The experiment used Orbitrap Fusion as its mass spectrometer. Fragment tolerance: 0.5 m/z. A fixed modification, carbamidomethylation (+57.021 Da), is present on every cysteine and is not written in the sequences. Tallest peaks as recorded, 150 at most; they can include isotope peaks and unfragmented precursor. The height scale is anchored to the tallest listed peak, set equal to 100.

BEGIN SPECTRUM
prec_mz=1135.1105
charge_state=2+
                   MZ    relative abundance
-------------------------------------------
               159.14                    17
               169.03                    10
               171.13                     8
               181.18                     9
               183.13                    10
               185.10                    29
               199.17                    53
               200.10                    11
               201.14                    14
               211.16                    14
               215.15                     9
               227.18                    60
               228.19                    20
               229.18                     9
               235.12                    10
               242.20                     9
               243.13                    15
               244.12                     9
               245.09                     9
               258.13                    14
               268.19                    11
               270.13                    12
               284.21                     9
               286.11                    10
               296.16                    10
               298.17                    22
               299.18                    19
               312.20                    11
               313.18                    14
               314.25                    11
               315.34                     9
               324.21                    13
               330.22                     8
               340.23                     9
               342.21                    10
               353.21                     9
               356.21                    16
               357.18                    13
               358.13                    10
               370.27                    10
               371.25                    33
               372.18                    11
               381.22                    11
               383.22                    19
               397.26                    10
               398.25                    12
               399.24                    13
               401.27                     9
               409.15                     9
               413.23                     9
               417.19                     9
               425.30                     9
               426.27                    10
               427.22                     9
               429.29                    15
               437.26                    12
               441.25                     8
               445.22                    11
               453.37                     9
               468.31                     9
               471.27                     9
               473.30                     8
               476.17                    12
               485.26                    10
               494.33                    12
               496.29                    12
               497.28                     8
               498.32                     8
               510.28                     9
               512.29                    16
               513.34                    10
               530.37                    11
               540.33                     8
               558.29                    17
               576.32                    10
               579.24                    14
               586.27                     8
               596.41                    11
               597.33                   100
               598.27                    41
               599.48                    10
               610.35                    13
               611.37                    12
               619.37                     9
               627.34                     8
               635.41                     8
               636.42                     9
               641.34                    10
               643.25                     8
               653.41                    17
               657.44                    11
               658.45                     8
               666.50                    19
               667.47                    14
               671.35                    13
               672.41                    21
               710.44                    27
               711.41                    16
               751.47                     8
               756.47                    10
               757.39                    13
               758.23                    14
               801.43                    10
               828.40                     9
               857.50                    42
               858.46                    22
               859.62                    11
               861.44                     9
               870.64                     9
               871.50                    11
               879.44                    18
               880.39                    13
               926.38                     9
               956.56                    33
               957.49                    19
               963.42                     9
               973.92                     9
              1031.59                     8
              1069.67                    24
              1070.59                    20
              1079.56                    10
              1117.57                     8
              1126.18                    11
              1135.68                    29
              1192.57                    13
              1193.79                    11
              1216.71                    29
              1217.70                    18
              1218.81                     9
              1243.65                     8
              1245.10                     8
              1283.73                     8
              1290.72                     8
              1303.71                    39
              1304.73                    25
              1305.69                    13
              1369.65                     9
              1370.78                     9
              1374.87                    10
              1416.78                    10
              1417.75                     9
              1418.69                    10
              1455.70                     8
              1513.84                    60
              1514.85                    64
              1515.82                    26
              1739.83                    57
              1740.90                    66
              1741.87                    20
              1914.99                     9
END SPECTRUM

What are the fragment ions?
159.14,imm W
185.10,y1
199.17,a2
227.18,b2
353.21,y2-H2O
356.21,b3
371.25,y2
372.18,y2 iso1
425.30,b4-H2O
512.29,b5-H2O
530.37,b5
597.33,y4
598.27,y4 iso1
627.34,b6
710.44,y5
711.41,y5 iso1
756.47,b7
857.50,y6
858.46,y6 iso1
870.64,y14(2+)
956.56,y7
957.49,y7 iso1
1069.67,y8
1070.59,y8 iso1
1126.18,p-H2O(2+)
1216.71,y9
1217.70,y9 iso1
1303.71,y10
1304.73,y10 iso1
1416.78,y11
1417.75,y11 iso1
1513.84,y12
1514.85,y12 iso1
1739.83,y14
1740.90,y14 iso1

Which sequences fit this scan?
1) LLESSPEPLSFIVFIPEWR(+10) (prob. 99%)

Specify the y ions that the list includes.
y1, y2, y4, y5, y6, y7, y8, y9, y10, y11, y12 and y14.

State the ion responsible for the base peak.
The peak at m/z 597.33 is assigned to y4, which represents the last 4 residues (PEWR), charge 1+.